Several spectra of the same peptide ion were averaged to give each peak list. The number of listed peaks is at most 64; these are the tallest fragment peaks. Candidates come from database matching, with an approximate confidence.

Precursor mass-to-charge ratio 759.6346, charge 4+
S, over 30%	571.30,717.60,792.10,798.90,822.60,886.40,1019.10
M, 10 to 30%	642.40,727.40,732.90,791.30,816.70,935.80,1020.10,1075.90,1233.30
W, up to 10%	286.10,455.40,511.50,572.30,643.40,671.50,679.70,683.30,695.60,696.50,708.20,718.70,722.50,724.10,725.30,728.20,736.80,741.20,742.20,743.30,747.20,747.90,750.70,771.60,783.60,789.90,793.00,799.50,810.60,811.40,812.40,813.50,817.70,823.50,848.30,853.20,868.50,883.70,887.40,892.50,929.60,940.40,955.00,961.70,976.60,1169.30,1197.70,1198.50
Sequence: SGGKDDTVPEVGQALKPLEDIDEAPIEGR, probability 90%
Formula: C129H211N35O49
Theoretical neutral mass: 3034.5095 Da
Share of listed intensity explained: 70%
Bonds covered: 10 of 28
From protein: DNA-directed RNA polymerase I subunit rpa1 (rpa1, P15398)
Protein's organism: Schizosaccharomyces pombe
Stretches of unproven order: S1-Q13, P17-E19, D22-E23, P25-E27, G28-R29
Assigned peaks: y5 (571.30); y5 13C (572.30); y6 (642.40); y6 13C (643.40); b14++ (671.50); b21+++ (717.60); y13++ or y20+++ (727.40); b8-H2O (742.20); y14++ (791.30); b16++ (792.10); b23+++ (798.90); b24+++ (822.60); y8-H2O (868.50); y16++ (883.70); y8 (886.40); y8 13C (887.40); b27+++ (935.80); b19++ (961.70); b20++ (1019.10); b21++ (1075.90); b23++ (1197.70); b24++ (1233.30)

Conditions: The sample was prepared from Schizosaccharomyces pombe. Precursors were fragmented using CID. Expect fragment mass errors of up to 0.5 m/z.